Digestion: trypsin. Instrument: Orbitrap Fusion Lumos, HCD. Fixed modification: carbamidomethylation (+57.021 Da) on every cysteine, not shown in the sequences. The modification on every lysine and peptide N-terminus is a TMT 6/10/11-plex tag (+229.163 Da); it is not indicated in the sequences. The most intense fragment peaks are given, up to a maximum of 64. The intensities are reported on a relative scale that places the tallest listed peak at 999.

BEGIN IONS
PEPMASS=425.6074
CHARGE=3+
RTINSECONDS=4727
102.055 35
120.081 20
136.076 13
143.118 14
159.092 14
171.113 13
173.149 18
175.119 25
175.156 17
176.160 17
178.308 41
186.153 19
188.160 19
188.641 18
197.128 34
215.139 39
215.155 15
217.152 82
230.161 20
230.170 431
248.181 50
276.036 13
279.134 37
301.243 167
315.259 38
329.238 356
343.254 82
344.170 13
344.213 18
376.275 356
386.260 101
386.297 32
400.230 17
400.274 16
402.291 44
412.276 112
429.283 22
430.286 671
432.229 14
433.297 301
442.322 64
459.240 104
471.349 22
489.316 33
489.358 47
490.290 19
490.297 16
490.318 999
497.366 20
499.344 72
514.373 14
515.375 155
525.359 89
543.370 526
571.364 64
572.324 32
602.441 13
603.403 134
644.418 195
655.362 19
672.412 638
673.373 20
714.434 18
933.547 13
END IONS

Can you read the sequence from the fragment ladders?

A neutral mass of 1273.800 Da follows from the precursor at m/z 425.6074 with charge 3+.

y ladder from the C-terminus, baseline water + proton = 19.018:
y1 376.275: +357.257 = K(+229.16)
y2 433.297: +57.022 = G
y3 490.318: +57.021 = G
y4 603.403: +113.085 = L/I
Taking the last y ion from MH+ leaves 671.40 = residues not identified by this step

b series read N-terminus first; origin at a proton (1.007):
b1 329.238: +328.231 = V with the terminal +229.16
b2 430.286: +101.048 = T
b3 543.370: +113.084 = L/I
b4 672.412: +129.042 = E

The spectrum matches VTLELGGK, whose calculated mass is 1273.801 Da. Telling L from I takes more than these masses.

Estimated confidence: firm
Fragment annotation: 376.275 y1 | 188.641 y1^2 | 433.297 y2 | 217.152 y2^2 | 490.318 y3 | 603.403 y4 | 329.238 b1 | 430.286 b2 | 543.370 b3 | 672.412 b4 | 714.434 y5-18 | 412.276 b2-18 | 525.359 b3-18 | 301.243 a1 | 402.291 a2 | 515.375 a3 | 644.418 a4 | 143.118 internal-LG-28 | 171.113 internal-LG | 197.128 internal-TL-18 | 215.139 internal-TL | 102.055 imm. E | 230.170 cleaved tag